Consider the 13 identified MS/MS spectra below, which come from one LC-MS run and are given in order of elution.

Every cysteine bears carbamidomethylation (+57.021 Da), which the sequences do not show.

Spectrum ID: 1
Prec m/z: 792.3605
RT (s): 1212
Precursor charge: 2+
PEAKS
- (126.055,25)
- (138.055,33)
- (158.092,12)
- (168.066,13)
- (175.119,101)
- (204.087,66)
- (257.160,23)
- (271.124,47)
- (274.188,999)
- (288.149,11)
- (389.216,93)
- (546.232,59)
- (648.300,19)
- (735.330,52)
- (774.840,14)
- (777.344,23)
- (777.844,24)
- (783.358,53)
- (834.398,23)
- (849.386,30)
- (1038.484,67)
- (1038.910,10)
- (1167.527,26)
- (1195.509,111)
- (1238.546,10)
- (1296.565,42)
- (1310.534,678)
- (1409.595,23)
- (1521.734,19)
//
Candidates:
- MREEGFVSGSDDVR | 99%
Modified residues: none
Precursor mass error: +1.2 ppm
Neutral mass: 1582.706 Da
Stretches of unproven order: M1-R2, G5-F6, G9-D11
Peak identities: y2 (274.19), b12 (1310.53), b11 (1195.51), y1 (175.12), y3 (389.22), y10 (1038.48), b4 (546.23), precursor-H2O²⁺ (783.36), y7 (735.33), b2-NH3 (271.12), y12 (1296.57), b7 (849.39), y11 (1167.53), b13 (1409.60), y2-NH3 (257.16), y8 (834.40), y6 (648.30), y1-NH3 (158.09), b2 (288.15)

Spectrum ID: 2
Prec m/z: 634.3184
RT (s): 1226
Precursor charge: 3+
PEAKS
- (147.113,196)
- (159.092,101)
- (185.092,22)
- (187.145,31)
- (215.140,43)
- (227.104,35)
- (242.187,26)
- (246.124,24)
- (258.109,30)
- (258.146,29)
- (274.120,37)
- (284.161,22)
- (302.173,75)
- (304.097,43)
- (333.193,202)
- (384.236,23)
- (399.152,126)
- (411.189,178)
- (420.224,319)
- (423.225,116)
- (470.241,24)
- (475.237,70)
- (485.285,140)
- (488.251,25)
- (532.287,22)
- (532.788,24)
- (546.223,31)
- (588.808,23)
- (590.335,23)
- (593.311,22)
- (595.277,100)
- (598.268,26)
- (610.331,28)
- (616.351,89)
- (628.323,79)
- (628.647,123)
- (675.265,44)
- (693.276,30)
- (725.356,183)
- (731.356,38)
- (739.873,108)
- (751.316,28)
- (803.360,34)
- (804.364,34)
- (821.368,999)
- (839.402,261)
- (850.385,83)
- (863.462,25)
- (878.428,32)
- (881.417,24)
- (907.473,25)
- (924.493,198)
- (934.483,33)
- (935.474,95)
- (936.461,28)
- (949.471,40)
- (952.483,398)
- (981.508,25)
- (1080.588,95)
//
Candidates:
- QVRPEDNLKPEGDFEK | 99%
Modified residues: none
Precursor mass error: +0.4 ppm
Neutral mass: 1899.933 Da
Stretches of unproven order: Q1-R3, P4-E5, P10-E11, G12-D13, F14-E15
Peak identities: y7 (821.37), b8 (952.48), b7 (839.40), a8 (924.49), y1 (147.11), b6 (725.36), y7²⁺ (411.19), int. PEGD (399.15), precursor-NH3³⁺ (628.65), y3 (423.23), b13²⁺ (739.87), y5 (595.28), b8-NH3 (935.47), b9 (1080.59), precursor-H2O³⁺ (628.32), y8²⁺ (475.24), int. PEGDFE (675.27), y8 (949.47), b13-NH3²⁺ (731.36), int. PE (227.10), y7-H2O iso1 (804.36), y7-H2O (803.36), b8-H2O (934.48), y15-NH3²⁺ (878.43), int. PEGDF (546.22), y2-H2O (258.15), b5 (610.33), int. LK (242.19), b9-NH3²⁺ iso1 (532.79), b3 (384.24), y10²⁺ (588.81), b5-NH3 (593.31), b9-NH3²⁺ (532.29)

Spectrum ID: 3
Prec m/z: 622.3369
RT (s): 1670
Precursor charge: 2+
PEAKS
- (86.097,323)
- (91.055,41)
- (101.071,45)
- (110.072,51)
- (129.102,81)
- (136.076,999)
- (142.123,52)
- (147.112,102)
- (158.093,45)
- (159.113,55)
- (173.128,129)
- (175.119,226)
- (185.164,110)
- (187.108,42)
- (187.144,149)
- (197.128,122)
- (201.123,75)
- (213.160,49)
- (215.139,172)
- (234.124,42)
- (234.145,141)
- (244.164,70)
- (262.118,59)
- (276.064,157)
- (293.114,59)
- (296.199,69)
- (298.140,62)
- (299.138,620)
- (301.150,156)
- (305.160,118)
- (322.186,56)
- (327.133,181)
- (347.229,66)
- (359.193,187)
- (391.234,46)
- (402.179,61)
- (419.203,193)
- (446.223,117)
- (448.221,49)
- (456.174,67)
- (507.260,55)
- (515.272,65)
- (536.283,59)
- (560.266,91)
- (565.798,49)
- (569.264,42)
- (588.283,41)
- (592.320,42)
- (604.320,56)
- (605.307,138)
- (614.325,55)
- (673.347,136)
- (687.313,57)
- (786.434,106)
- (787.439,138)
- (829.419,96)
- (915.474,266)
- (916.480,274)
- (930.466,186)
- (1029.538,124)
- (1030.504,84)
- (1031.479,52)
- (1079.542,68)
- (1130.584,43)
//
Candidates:
- ITVTSDVHFPK | 99%
Modified residues: none
Precursor mass error: -1.3 ppm
Neutral mass: 1242.659 Da
Stretches of unproven order: S5-H8
Peak identities: L/I immonium (86.10), y8 (930.47), b2 (215.14), a2 (187.14), y9 (1029.54), b2-H2O (197.13), y1 (147.11), y7 (829.42), y1-H2O (129.10), y2 (244.16), b3-H2O (296.20), b10-H2O (1079.54), y9²⁺ (515.27), H immonium (110.07), y10²⁺ (565.80), y3 (391.23), y10 (1130.58)

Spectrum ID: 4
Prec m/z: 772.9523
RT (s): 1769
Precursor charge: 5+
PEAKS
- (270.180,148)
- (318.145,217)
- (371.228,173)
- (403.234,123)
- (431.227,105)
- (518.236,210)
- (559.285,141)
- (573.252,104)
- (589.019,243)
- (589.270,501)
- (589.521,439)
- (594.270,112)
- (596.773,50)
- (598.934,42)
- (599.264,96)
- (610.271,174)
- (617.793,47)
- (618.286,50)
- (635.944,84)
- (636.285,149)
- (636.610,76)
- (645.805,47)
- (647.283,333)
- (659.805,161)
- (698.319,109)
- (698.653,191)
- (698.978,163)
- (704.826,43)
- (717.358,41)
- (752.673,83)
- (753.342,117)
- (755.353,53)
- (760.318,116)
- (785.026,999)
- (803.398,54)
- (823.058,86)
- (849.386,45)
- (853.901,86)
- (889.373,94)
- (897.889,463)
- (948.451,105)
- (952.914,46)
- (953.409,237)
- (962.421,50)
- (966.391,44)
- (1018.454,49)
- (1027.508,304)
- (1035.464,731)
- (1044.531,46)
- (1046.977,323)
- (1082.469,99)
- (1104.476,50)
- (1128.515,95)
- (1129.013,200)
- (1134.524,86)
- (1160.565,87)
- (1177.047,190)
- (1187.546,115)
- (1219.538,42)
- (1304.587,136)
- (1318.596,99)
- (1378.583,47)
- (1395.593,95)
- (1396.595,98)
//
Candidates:
- GLVTGGSYNSNQGCIPYGIQPCEHHVPGPHPQCDK | 90%
Modified residues: only the fixed ones
Precursor mass error: -0.1 ppm
Neutral mass: 3859.725 Da
Stretches of unproven order: G1-V3, G5-C14, I19-Q20, P21-E23, P27-H30, P31-K35
Peak identities: y20³⁺ (785.03), y9 (1035.46), y15²⁺ (897.89), y5 (647.28), y18²⁺ (1046.98), y16-NH3²⁺ (953.41), int. PYG (318.15), y9²⁺ (518.24), y19²⁺ iso1 (1129.01), y18³⁺ iso1 (698.65), y20²⁺ (1177.05), b4 (371.23), b3 (270.18), int. PYGIQ (559.29), y22-H2O²⁺ (1304.59), int. PCEHHV (760.32), y18³⁺ (698.32), int. IPYG (431.23), b14 iso1 (1396.60), y19²⁺ (1128.52), b14 (1395.59), y15-NH3²⁺ (889.37), y10 (1134.52), y19³⁺ (752.67), y17²⁺ (1018.45), b14-NH3 (1378.58), y16-H2O²⁺ (952.91), y12²⁺ (704.83), y15³⁺ (598.93), b8-H2O (717.36)

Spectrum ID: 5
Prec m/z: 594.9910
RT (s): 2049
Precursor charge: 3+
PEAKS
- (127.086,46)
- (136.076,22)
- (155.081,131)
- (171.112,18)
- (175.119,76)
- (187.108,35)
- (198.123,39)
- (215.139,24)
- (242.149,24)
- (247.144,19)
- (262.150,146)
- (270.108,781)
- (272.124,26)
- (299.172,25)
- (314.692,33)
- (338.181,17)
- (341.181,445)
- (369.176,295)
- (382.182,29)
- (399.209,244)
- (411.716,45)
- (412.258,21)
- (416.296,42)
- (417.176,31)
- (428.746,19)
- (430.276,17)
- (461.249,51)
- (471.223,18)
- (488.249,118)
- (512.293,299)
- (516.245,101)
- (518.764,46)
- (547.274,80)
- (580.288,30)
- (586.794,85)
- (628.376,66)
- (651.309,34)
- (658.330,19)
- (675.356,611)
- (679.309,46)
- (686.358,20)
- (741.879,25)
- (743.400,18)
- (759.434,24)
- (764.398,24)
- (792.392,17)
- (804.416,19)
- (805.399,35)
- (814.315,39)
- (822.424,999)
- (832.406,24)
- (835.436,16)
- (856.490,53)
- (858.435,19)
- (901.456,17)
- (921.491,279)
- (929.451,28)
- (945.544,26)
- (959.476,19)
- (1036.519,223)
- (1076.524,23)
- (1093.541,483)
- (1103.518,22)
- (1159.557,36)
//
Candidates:
- LGIQLVAETDDPDIRK | 90%
Modified residues: none
Precursor mass error: -0.6 ppm
Neutral mass: 1781.951 Da
Stretches of unproven order: I3-Q4, L5-V6, A7-E8, P12-D13, I14-K16
Peak identities: y5 (628.38), y3 (416.30), y10 (1159.56), y5²⁺ (314.69), y10²⁺ (580.29), y13-NH3²⁺ (741.88), b4 (412.26), y12²⁺ (686.36), y8 (959.48), y7 (858.44), b2 (171.11), y6 (743.40), y15²⁺ (835.44)

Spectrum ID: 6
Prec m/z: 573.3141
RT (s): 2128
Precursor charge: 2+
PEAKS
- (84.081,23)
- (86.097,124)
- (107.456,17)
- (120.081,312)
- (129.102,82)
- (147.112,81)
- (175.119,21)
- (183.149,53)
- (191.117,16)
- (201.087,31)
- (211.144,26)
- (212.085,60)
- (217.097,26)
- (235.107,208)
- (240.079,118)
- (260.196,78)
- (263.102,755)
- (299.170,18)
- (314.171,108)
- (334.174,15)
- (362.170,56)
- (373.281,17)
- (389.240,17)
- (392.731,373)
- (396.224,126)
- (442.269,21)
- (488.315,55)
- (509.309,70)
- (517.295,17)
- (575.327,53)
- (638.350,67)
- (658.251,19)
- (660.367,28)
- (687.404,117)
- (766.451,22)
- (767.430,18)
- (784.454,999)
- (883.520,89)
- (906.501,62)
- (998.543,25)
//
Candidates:
- FDVPIGQIEK | 98%
Modified residues: none
Precursor mass error: +0.7 ppm
Neutral mass: 1144.614 Da
Stretches of unproven order: I5-G6, I8-E9
Peak identities: y7 (784.45), b2 (263.10), y7²⁺ (392.73), F immonium (120.08), a2 (235.11), int. PIGQ (396.22), L/I immonium (86.10), y6 (687.40), y8 (883.52), y1-H2O (129.10), y1 (147.11), int. PIGQI (509.31), int. PIGQIE (638.35), b3 (362.17), int. PI-CO (183.15), int. PI (211.14), y9 (998.54), K-NH3 immonium (84.08), y7-H2O (766.45), y8²⁺ (442.27), int. IGQ (299.17), y7-NH3 (767.43), y3 (389.24), y4 (517.30), a3 (334.17)

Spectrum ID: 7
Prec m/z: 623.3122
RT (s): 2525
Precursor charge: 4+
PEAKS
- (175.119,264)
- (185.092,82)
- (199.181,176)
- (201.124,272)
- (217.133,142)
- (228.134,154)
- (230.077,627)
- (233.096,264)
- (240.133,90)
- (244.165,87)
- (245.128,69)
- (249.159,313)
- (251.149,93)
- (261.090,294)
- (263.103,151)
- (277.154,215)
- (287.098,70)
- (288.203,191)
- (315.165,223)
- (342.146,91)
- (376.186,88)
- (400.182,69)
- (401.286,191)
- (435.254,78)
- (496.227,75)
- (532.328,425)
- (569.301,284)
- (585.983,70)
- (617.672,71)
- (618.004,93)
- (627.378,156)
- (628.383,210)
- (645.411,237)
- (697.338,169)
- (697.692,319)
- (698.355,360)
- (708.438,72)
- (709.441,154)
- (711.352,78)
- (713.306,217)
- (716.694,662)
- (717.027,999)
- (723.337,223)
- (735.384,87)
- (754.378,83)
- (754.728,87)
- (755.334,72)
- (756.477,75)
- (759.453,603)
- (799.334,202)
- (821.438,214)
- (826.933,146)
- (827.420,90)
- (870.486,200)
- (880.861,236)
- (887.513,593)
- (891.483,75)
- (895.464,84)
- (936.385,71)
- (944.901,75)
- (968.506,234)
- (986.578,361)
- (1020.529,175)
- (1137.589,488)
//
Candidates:
- GGDLGPFGHGAMQKPFEQAAFSLK | 90%
Modified residues: none
Precursor mass error: +1.4 ppm
Neutral mass: 2489.220 Da
Stretches of unproven order: G1-D3, P6-G8, G10-K14, P15-K24
Peak identities: y20³⁺ iso1 (717.03), y20³⁺ (716.69), b3 (230.08), y10 (1137.59), y19³⁺ (697.69), y10²⁺ (569.30), y15²⁺ (826.93), y16²⁺ (895.46), y21³⁺ (754.38), int. PFGHG (496.23), b5 (400.18)

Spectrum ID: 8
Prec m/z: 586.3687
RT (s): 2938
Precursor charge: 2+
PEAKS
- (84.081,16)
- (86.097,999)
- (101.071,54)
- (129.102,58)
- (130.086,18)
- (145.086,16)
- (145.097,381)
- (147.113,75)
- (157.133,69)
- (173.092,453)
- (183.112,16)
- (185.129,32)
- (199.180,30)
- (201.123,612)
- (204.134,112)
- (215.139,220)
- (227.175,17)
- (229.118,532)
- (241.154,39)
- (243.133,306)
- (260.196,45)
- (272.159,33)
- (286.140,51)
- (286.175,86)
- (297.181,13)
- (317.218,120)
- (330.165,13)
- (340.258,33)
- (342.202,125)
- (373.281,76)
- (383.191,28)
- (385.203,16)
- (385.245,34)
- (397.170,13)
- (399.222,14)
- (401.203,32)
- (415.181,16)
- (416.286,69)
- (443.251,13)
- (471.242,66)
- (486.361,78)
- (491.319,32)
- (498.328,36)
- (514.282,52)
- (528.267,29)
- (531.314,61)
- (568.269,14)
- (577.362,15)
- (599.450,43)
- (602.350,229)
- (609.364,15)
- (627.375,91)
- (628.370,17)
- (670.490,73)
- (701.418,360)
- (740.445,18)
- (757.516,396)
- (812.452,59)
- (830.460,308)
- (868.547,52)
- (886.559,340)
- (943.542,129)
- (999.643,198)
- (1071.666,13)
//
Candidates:
- TAIESAILLLK | 99%
Modified residues: none
Precursor mass error: +0.4 ppm
Neutral mass: 1170.723 Da
Stretches of unproven order: T1-A2
Peak identities: L/I immonium (86.10), b2 (173.09), y7 (757.52), a2 (145.10), y8 (886.56), int. IE (243.13), int. IE-CO (215.14), y9 (999.64), b3 (286.18), y4 (486.36), y3 (373.28), y1 (147.11), y6 (670.49), int. AI-CO (157.13), y1-H2O (129.10), y8-H2O (868.55), y2 (260.20), y5 (599.45), int. SAIL (385.25), int. SAI (272.16), int. ILL (340.26), int. AIES (401.20), int. AI (185.13), y9-H2O²⁺ (491.32), int. IL-CO (199.18), y1-NH3 (130.09), int. IL (227.18), K-NH3 immonium (84.08), precursor-H2O²⁺ (577.36), int. IES (330.17)
Looks chimeric with: DLLEVADVLGK/2 at m/z 586.33, with y2 (204.13), b2 (229.12), y3 (317.22), b3 (342.20), y4 (416.29), b4 (471.24), y5 (531.31), y6 (602.35), y7 (701.42), y8 (830.46), y9 (943.54)

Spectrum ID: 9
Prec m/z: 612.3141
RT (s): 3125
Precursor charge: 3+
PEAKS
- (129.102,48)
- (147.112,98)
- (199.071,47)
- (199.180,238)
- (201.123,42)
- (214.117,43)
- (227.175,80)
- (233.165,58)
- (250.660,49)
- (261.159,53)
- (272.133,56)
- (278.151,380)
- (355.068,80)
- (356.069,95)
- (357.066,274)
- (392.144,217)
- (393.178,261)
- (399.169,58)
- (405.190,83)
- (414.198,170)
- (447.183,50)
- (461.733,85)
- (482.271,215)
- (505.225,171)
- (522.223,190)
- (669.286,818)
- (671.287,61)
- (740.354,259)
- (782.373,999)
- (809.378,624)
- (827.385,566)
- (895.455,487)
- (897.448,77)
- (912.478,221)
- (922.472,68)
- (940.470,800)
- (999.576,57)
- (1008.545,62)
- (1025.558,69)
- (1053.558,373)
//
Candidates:
- DRPIEESLLLFEDMK | 99%
Modified residues: none
Precursor mass error: +1.2 ppm
Neutral mass: 1833.920 Da
Stretches of unproven order: D1-R2, P3-I4
Peak identities: y6 (782.37), y5 (669.29), b8 (940.47), b7-H2O (809.38), b7 (827.39), y7 (895.46), y2 (278.15), b9 (1053.56), y3 (393.18), b6 (740.35), int. LL-CO (199.18), a8 (912.48), int. FED (392.14), b4 (482.27), y4 (522.22), int. LFED (505.23), b7²⁺ (414.20), y1 (147.11), b8-H2O²⁺ (461.73), b7-H2O²⁺ (405.19), int. LL (227.18), a9 (1025.56), b8-H2O (922.47), y8 (1008.55), int. LF-CO (233.17), b2 (272.13), int. LF (261.16), y1-H2O (129.10), int. SL (201.12)

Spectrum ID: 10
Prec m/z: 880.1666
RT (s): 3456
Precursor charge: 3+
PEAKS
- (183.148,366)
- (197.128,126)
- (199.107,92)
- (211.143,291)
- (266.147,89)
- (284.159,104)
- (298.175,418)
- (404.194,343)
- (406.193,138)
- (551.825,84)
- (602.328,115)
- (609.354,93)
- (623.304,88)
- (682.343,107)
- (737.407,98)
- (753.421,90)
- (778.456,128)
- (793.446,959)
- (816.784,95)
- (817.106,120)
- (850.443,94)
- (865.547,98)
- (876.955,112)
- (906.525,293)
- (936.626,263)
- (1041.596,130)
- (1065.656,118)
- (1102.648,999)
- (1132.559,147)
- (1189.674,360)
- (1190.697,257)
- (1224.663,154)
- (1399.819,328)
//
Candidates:
- AIINNNLNLGTTPLSPVLPSTTLFK | 90%
Modified residues: none
Precursor mass error: +1.4 ppm
Neutral mass: 2637.478 Da
Stretches of unproven order: A1-L7, N8-T12, P13-L14, P16-V17, P19-S20, T21-K25
Peak identities: y10 (1102.65), y7 (793.45), int. PLS (298.18), int. PL-CO (183.15), y11 (1189.67), y13 (1399.82), y8 (906.53), int. PL (211.14), int. PV (197.13), int. SPV (284.16), b8-NH3 (850.44), y5 (609.35), int. TP (199.11), b7 (753.42), int. SPV-H2O (266.15), b6-NH3 (623.30), y10²⁺ (551.83)

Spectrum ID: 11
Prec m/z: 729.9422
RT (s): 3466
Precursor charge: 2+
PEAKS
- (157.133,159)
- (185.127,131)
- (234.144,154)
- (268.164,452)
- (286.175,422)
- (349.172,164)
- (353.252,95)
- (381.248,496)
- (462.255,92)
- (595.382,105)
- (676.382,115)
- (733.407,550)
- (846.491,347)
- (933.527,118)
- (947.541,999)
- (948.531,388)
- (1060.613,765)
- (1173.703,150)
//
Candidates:
- ALTILTLGTLIDSK | 99%
Modified residues: none
Precursor mass error: -0.4 ppm
Neutral mass: 1457.870 Da
Stretches of unproven order: A1-L2, T9-L10, S13-K14
Peak identities: y9 (947.54), y10 (1060.61), y7 (733.41), b4-H2O (381.25), b3-H2O (268.16), b3 (286.18), y8 (846.49), y3 (349.17), a2 (157.13), y2 (234.14), y11 (1173.70), b2 (185.13), y6 (676.38), b6-H2O (595.38), y4 (462.26)

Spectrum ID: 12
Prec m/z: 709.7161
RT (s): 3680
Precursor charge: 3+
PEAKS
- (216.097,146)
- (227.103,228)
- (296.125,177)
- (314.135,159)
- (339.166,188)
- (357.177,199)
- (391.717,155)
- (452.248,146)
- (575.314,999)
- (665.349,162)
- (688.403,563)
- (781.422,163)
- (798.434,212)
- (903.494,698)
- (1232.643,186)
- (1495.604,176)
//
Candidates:
- ENLLQSLPESLSQLSALER | 90%
Modified residues: none
Precursor mass error: +2.1 ppm
Neutral mass: 2126.126 Da
Stretches of unproven order: E1-L3, L4-L7, E9-L11, S12-Q13, S15-R19
Peak identities: y5 (575.31), y8 (903.49), y6 (688.40), int. PE (227.10), b7 (798.43), b3 (357.18), b3-H2O (339.17), y11 (1232.64), int. PES-H2O (296.13), y12²⁺ (665.35), int. PES (314.14), y8²⁺ (452.25), a2 (216.10)

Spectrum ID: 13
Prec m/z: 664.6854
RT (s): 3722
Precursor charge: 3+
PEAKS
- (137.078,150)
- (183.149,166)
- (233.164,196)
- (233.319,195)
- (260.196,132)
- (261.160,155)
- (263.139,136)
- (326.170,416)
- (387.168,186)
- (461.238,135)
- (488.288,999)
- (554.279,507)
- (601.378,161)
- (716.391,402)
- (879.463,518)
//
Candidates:
- LFEAPIDLDVYDIPMIK | 90%
Modified residues: none
Precursor mass error: +0.9 ppm
Neutral mass: 1991.034 Da
Stretches of unproven order: L1-F2, E3-A4, P5-V10, P14-M15, I16-K17
Peak identities: y4 (488.29), y7 (879.46), int. PIDLD (554.28), int. PID (326.17), y6 (716.39), a2 (233.16), y5 (601.38), b2 (261.16), int. VY (263.14), b4 (461.24), y2 (260.20)

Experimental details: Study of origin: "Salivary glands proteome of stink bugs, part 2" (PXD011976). Sample species: Nezara viridula. Salivary gland proteomes of two phytophagous stink bugs, the invasive brown marmorated stink bug and the native southern green stink bug, were characterised by LC-MS/MS to compare salivary protein functions relevant to plant-insect interactions. This part of the dataset holds the southern green stink bug sample. The protease used was trypsin. Instrument: Q Exactive Plus.